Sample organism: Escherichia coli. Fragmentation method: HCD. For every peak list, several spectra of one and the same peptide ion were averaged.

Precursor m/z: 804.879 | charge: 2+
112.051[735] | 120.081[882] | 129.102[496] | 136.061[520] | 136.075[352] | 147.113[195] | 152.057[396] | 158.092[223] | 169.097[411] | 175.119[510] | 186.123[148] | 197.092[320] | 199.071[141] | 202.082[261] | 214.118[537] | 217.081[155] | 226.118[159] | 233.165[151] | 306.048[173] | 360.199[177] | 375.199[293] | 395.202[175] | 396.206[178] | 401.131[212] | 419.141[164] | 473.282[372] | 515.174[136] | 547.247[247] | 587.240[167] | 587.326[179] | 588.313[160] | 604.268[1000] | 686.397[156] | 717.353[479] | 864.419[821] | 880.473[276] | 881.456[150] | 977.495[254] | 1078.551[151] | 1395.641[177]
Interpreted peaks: 147.113 (y1 +K), 375.199 (y3 +NN), 547.247 (y5 +GD), 604.268 (y6 +G), 717.353 (y7 +L), 864.419 (y8 +F), 1078.551 (y10 +TI), 1395.641 (y13 +SDD), 214.118 (b2 +VN), 129.102 (y1-18), 587.240 (y6-17), 197.092 (b2-17), 186.123 (a2), 199.071 (internal DT-18), 202.082 (internal NS), 217.081 (internal DT), 419.141 (internal SDDT), 120.081 (Imm-F)
Candidate: VNSDDTIFLGGDNNK [firm, 99%]
Elemental formula: C67H105N19O27
Matched intensity: 52%